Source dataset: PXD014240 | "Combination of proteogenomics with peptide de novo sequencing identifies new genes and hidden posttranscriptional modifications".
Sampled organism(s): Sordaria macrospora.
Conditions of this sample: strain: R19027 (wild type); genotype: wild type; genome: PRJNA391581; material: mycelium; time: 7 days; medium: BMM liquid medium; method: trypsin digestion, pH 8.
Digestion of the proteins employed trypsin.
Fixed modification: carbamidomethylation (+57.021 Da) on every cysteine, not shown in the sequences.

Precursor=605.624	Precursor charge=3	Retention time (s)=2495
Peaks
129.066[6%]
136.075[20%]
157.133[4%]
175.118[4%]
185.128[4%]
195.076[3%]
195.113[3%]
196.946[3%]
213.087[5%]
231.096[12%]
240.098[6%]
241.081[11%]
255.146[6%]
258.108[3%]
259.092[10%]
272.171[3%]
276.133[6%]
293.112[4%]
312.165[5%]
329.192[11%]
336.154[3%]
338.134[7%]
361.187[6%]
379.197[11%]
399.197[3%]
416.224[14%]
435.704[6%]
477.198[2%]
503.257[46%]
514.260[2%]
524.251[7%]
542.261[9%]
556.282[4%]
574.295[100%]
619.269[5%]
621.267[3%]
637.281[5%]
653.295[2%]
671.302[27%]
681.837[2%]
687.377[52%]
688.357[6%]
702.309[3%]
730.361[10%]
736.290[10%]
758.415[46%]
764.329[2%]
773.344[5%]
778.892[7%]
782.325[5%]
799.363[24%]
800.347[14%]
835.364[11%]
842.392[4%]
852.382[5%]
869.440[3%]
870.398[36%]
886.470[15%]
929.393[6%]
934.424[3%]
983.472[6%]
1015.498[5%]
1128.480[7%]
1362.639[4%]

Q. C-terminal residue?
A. It is arginine (R).

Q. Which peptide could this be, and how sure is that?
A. EEPPPSYEQAIASSGPR (99%)

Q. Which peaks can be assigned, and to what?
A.
mz,ion
574.295,y_6
687.377,y_7
503.257,y_5
758.415,y_8
671.302,int. PPPSYE
136.075,Y immonium
886.470,y_9
800.347,b_7
416.224,y_4
231.096,a_2
241.081,b_2-H2O
329.192,y_3
379.197,int. PPPS
259.092,b_2
730.361,y_14++
542.261,int. PPPSY
1128.480,b_10
338.134,b_3-H2O
778.892,y_15++
929.393,b_8
240.098,int. EQ-H2O
255.146,y_2-NH3
619.269,b_6-H2O
637.281,b_6
312.165,y_3-NH3
782.325,b_7-H2O
157.133,int. AI-CO
185.128,int. AI
556.282,y_6-H2O
293.112,int. YE
175.118,y_1
258.108,int. EQ
399.197,y_4-NH3
702.309,int. PPSYEQ
869.440,y_9-NH3
195.113,int. PP
272.171,y_2
477.198,int. PSYE
681.837,y_13++
Probable second peptide in the scan: AGFVVDEEMGR (2+), giving b_2 129.066, b_3 276.133, y_5 621.267, y_6 736.290, y_7 835.364, y_8 934.424